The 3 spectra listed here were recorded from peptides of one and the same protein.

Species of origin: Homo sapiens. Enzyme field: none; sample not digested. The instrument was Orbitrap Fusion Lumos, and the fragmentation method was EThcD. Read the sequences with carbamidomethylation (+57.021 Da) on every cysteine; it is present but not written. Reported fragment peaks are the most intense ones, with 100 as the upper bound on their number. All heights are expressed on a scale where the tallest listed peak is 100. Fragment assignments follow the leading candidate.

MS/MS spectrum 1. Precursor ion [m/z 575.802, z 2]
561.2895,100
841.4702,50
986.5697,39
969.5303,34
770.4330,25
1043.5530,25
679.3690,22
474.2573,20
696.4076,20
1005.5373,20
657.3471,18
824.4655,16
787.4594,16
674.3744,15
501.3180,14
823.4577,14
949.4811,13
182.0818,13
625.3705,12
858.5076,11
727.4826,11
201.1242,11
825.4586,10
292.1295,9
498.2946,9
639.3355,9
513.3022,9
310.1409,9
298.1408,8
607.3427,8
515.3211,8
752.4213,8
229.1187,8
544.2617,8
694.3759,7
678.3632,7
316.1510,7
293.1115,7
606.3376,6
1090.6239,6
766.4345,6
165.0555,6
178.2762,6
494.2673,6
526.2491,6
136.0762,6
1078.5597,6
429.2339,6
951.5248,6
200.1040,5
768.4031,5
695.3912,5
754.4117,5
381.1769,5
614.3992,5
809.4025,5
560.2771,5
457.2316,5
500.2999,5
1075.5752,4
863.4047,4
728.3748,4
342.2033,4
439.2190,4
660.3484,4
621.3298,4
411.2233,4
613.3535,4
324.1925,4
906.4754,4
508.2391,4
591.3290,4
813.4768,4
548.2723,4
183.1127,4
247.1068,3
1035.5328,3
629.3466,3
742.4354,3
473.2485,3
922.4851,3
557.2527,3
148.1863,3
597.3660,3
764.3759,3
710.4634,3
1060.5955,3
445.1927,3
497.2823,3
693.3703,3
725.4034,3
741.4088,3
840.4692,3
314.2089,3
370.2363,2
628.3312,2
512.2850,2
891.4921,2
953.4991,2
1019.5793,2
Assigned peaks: 136.0762 imm Y | 182.0818 y1 | 200.1040 internal AQ | 201.1242 a2 | 229.1187 b2 | 292.1295 y2-H2O | 293.1115 y2-NH3 | 298.1408 internal LDS-H2O | 310.1409 y2 | 314.2089 a3 | 316.1510 internal LDS | 324.1925 b3-H2O | 342.2033 b3 | 381.1769 y3 | 429.2339 a4 | 439.2190 b4-H2O | 457.2316 b4 | 473.2485 c4-H | 474.2573 c4 | 494.2673 y4 | 526.2491 b5-H2O | 544.2617 b5 | 561.2895 c5 | 591.3290 z5 | 607.3427 y5 | 639.3355 b6-H2O | 657.3471 b6 | 674.3744 c6 | 678.3632 z6 | 679.3690 z6+H | 694.3759 y6 | 742.4354 a7 | 752.4213 b7-H2O | 770.4330 b7 | 787.4594 c7 | 809.4025 y7 | 813.4768 a8 | 823.4577 b8-H2O | 841.4702 b8 | 906.4754 z8 | 922.4851 y8 | 951.5248 b9-H2O | 969.5303 b9 | 1005.5373 z9
Best hit: EVLDSLLAQY, probability 99%

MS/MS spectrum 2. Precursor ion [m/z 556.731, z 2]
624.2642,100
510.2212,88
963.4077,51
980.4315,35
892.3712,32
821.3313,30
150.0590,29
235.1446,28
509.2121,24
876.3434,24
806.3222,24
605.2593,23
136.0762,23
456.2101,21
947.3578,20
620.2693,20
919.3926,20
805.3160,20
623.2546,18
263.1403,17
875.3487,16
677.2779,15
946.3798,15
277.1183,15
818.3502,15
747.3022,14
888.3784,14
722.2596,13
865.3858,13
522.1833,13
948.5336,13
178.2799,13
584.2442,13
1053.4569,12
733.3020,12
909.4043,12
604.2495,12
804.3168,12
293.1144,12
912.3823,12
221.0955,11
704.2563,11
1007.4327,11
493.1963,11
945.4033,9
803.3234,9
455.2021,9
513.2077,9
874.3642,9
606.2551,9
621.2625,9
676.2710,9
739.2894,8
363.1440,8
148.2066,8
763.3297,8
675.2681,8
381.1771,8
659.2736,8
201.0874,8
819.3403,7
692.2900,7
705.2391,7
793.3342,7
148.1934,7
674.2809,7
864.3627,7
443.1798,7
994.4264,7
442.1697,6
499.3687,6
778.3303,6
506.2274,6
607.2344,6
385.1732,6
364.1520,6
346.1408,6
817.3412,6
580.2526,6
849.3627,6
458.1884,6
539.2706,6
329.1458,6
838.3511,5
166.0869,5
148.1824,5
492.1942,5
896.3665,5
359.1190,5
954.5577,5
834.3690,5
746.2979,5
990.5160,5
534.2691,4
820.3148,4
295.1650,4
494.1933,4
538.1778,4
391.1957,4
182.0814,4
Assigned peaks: 136.0762 imm Y | 150.0590 y1 | 201.0874 b2 | 221.0955 y2 | 293.1144 internal YE | 329.1458 internal NDV | 346.1408 b3-H2O | 359.1190 internal END | 364.1520 b3 | 381.1771 c3 | 391.1957 y4 | 458.1884 internal ENDV | 493.1963 b4 | 506.2274 y5 | 509.2121 c4-H | 510.2212 c4 | 522.1833 internal YEND | 604.2495 z6 | 605.2593 z6+H | 607.2344 b5 | 620.2693 y6 | 623.2546 c5-H | 624.2642 c5 | 704.2563 b6-H2O | 705.2391 b6-NH3 | 722.2596 b6 | 733.3020 z7 | 739.2894 c6 | 793.3342 a7 | 803.3234 b7-H2O | 804.3168 b7-NH3 | 821.3313 b7 | 838.3511 c7 | 874.3642 b8-H2O | 875.3487 b8-NH3 | 892.3712 b8 | 896.3665 z8 | 909.4043 c8 | 912.3823 y8 | 945.4033 b9-H2O | 946.3798 b9-NH3 | 963.4077 b9 | 980.4315 c9
Best hit: EAYENDVAAM, probability 99%

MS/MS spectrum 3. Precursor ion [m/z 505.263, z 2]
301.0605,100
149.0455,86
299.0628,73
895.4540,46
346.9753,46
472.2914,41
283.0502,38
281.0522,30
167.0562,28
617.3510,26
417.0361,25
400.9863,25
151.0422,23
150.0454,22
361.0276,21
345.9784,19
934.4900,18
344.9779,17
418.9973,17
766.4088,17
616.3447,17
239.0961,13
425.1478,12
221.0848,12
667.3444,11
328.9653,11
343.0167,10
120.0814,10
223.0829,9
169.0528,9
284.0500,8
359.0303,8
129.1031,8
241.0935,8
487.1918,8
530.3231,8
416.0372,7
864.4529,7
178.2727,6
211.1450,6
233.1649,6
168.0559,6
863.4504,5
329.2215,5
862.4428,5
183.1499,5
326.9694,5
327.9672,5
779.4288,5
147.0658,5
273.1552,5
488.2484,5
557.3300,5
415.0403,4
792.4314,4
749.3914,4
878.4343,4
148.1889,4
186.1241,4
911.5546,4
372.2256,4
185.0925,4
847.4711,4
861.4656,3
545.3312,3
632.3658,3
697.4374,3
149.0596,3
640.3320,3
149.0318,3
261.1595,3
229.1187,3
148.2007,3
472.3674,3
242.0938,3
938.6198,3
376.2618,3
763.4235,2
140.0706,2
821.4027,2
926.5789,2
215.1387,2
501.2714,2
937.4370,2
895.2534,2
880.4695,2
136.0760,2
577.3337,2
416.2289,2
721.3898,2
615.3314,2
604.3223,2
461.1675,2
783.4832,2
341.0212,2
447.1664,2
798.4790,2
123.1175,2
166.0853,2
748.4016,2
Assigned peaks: 120.0814 imm F | 472.2914 z4 | 530.3231 z5+H | 545.3312 y5 | 615.3314 y6-NH3 | 616.3447 z6 | 617.3510 z6+H | 632.3658 y6 | 667.3444 c6 | 721.3898 a7 | 749.3914 b7 | 763.4235 z7 | 766.4088 c7 | 779.4288 y7 | 863.4504 y8-NH3 | 864.4529 z8 | 878.4343 b8 | 880.4695 y8 | 895.4540 c8
Best hit: ETFSGKVEL, probability 99%

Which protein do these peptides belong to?
Insulin-like growth factor 2 mRNA-binding protein 1 (IGF2BP1, Q9NZI8).

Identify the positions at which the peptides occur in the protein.
ETFSGKVEL (55-63), EVLDSLLAQY (95-104), EAYENDVAAM (349-358).

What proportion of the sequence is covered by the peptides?
The covered part amounts to 29 of 577 residues (5%).